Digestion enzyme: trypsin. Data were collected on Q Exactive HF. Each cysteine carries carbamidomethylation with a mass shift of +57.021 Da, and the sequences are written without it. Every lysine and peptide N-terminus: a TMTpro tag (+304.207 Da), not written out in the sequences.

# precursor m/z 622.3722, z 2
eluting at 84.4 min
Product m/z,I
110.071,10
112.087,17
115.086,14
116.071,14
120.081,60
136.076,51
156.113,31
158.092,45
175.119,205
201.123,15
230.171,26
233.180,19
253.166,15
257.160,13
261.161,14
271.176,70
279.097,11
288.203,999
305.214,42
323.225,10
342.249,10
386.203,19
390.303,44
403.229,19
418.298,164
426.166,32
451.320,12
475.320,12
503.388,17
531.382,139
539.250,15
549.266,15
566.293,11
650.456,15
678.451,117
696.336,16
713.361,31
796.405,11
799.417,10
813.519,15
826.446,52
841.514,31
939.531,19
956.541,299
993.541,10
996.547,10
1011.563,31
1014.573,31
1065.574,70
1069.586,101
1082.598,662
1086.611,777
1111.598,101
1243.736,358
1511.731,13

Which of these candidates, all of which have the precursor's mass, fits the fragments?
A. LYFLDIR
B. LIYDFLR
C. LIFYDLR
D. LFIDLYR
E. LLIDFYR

C, which is LIFYDLR.

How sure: 90%
Could also be: LLFYDIR (prob. 5%)
Annotation under the best match: 112.087 -> immonium R-NH3 | 120.081 -> immonium F | 136.076 -> immonium Y | 158.092 -> y(1)-NH3 | 175.119 -> y(1) | 261.161 -> int IF | 271.176 -> y(2)-NH3 | 279.097 -> int YD | 288.203 -> y(2) | 305.214 -> intact tag | 386.203 -> y(3)-NH3 | 390.303 -> a(1) | 403.229 -> y(3) | 418.298 -> b(1) | 426.166 -> int FYD | 503.388 -> a(2) | 531.382 -> b(2) | 539.250 -> int IFYD | 549.266 -> y(4)-NH3 | 566.293 -> y(4) | 650.456 -> a(3) | 678.451 -> b(3) | 696.336 -> y(5)-NH3 | 713.361 -> y(5) | 813.519 -> a(4) | 826.446 -> y(6) | 841.514 -> b(4) | 956.541 -> b(5) | 1243.736 -> parent